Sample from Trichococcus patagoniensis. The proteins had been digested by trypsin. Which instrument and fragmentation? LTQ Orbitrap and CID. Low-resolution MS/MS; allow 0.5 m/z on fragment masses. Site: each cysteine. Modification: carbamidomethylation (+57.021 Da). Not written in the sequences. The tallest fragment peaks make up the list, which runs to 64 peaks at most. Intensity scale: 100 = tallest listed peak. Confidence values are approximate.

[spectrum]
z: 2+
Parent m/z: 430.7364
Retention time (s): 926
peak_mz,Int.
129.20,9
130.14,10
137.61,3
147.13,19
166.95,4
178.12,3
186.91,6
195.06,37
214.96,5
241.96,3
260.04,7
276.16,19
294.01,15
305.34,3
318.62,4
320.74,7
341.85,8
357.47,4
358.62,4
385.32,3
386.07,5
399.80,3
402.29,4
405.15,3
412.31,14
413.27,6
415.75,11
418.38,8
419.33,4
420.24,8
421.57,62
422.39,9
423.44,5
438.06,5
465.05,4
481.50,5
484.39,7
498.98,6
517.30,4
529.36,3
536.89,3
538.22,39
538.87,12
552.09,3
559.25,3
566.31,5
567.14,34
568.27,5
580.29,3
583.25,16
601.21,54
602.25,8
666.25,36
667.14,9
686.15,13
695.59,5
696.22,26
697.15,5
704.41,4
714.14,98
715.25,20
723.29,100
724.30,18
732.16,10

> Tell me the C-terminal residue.
Lysine, written K.

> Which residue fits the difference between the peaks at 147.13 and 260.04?
They sit 112.91 apart, and that matches leucine or isoleucine (L/I) (residue mass 113.08).

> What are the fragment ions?
mz,ion
147.13,y1 +K
260.04,y2 +L
567.14,y5 +GSY
666.25,y6 +V
723.29,y7 +G
195.06,b2 +HG
294.01,b3 +V
438.06,b5 +GS
601.21,b6 +Y
714.14,b7 +L
405.15,y3-H2O
276.16,b3-H2O
420.24,b5-H2O
583.25,b6-H2O
696.22,b7-H2O
166.95,a2
421.57,prec-H2O²⁺
568.27,y5+i
602.25,b6+i
667.14,y6+i
697.15,b7-H2O+i
715.25,b7+i
724.30,y7+i

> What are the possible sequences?
HGVGSYLK (99%)

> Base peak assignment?
The ion at m/z 723.29 is y7, corresponding to the last 7 residues (GVGSYLK), charge 1+.